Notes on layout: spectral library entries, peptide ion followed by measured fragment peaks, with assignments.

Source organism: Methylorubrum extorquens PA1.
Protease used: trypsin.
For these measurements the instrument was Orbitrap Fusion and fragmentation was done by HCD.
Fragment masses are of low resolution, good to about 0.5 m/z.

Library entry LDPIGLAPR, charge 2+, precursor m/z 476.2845
```
115.19; 1
120.16; 2
143.05; 1
157.03; 2
171.01; 1
175.15; 3 = y1
180.52; 1
183.16; 65
184.24; 3
185.08; 4
201.03; 7 = a2
211.10; 17 = b2-H2O
212.10; 3
213.09; 2
229.18; 9 = b2
232.19; 1
255.01; 4
266.94; 2
268.11; 3
270.06; 1
272.19; 4 = y2
313.94; 3 = y6²⁺
318.65; 1
326.17; 4
341.05; 1
343.11; 9 = y3
346.41; 1
353.30; 3
355.04; 1
362.25; 60 = y7²⁺
368.22; 1
369.12; 2
370.04; 1
381.32; 1
383.23; 1
387.87; 1
390.26; 1
395.04; 2
401.70; 2
413.56; 2
416.37; 2
420.25; 2
456.26; 7 = y4
457.17; 1 = y4 M+1
458.33; 1
464.32; 1
467.14; 1
491.16; 2
496.20; 2
513.29; 100 = y5
514.35; 14 = y5 M+1
515.73; 2
592.52; 2
604.55; 1
608.45; 1
626.46; 24 = y6
627.49; 6 = y6 M+1
636.44; 1
707.53; 1
715.71; 2
716.52; 1
723.51; 22 = y7
724.53; 4 = y7 M+1
838.65; 3 = y8
```
Probability: 99%

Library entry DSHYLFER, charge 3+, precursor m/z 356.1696
```
110.30; 11
112.33; 5
116.17; 6
120.20; 81 = Imm-F
121.22; 8
129.18; 6
130.18; 5
136.08; 45 = Imm-Y
137.03; 4
143.18; 5
147.11; 5
169.87; 4
175.10; 55 = y1
181.04; 5
208.25; 8
219.11; 5
225.14; 12
226.20; 9
227.78; 5
249.04; 7
260.25; 4
261.99; 12
267.03; 18
269.14; 4
275.06; 4
277.22; 7
278.06; 9
280.19; 9
284.17; 5
284.98; 4
286.01; 23
287.10; 14
294.70; 15
302.09; 10
304.20; 64 = y2
305.12; 18
319.18; 7
322.03; 17
322.98; 6
325.30; 4
338.09; 15
340.05; 27 = b3
347.32; 100
376.22; 4
380.11; 9
388.14; 9
390.24; 5
398.12; 5
409.27; 7
416.21; 6
431.88; 4
434.25; 6 = y3-NH3
436.91; 7
443.12; 10
444.13; 13
451.24; 45 = y3
452.21; 8 = y3 M+1
475.24; 11
503.21; 5 = b4
504.11; 5
564.35; 11 = y4
614.68; 4
727.47; 15 = y5
728.56; 6 = y5 M+1
```
Probability: 98%

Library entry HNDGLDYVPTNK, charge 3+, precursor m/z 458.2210
```
110.37; 27
129.26; 26
136.11; 100 = Imm-Y
137.24; 6
175.13; 11
187.16; 16
198.88; 13
209.20; 6
216.06; 6
226.07; 14
230.17; 22 = y4²⁺
234.20; 6 = b2-H2O
235.13; 6 = b2-NH3
235.99; 6
244.18; 12 = y2-NH3
251.17; 17
252.17; 24 = b2
261.12; 34 = y2
279.85; 7
295.11; 9
307.16; 6
313.15; 8
314.06; 7
331.26; 14
349.15; 6 = b3-H2O
354.12; 6
362.27; 33 = y3
367.07; 9 = b3
372.16; 12
391.98; 6
402.20; 6
406.18; 8 = b4-H2O
406.92; 7
412.09; 6
415.80; 9
424.25; 27 = b4
437.53; 6
441.18; 25 = y4-H2O
442.32; 16
448.65; 6
449.60; 6
482.07; 6
485.60; 17
490.05; 6
492.40; 9
514.99; 6
519.21; 7 = b5-H2O
537.24; 13 = b5
540.98; 6
550.58; 9
558.24; 19 = y5
597.25; 7
607.04; 14
613.42; 15
623.88; 6
635.32; 6
652.28; 86 = b6
653.30; 22 = b6 M+1
770.27; 9
787.28; 7
788.41; 6
798.46; 6
815.35; 39 = b7
816.29; 19 = b7 M+1
```
Probability: 99%

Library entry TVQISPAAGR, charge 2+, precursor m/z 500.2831
```
128.21; 3
129.14; 8
130.21; 3
173.10; 98 = a2
174.11; 7
175.15; 7 = y1
185.17; 3
186.21; 3
196.05; 8
197.21; 6
199.12; 2
201.12; 37 = b2
202.08; 3
214.29; 14
218.21; 2
224.17; 6
225.05; 3
228.10; 6
232.19; 7 = y2
236.19; 31 = y5²⁺
242.15; 9
252.11; 3
255.93; 5
257.05; 3
270.13; 3
279.57; 10 = y6²⁺
284.15; 4
303.13; 8 = y3
311.20; 7 = b3-H2O
312.06; 6
329.17; 35 = b3
330.05; 4
374.20; 7 = y4
382.15; 7
382.93; 5
385.18; 5
386.12; 2
391.21; 71
397.13; 3
400.51; 13 = y8²⁺
409.20; 3
442.19; 3 = b4
454.28; 5 = y5-NH3
460.29; 4
469.45; 2
471.24; 53 = y5
472.18; 9 = y5 M+1
480.19; 4
483.29; 5
491.34; 11 = p-H2O²⁺
541.29; 3 = y6-NH3
558.29; 100 = y6
559.34; 15 = y6 M+1
602.34; 6
622.43; 3
640.36; 4
671.41; 57 = y7
672.35; 18 = y7 M+1
703.48; 3
769.45; 3
781.44; 5 = y8-H2O
782.41; 13 = y8-NH3
799.52; 52 = y8
800.48; 17 = y8 M+1
```
Probability: 99%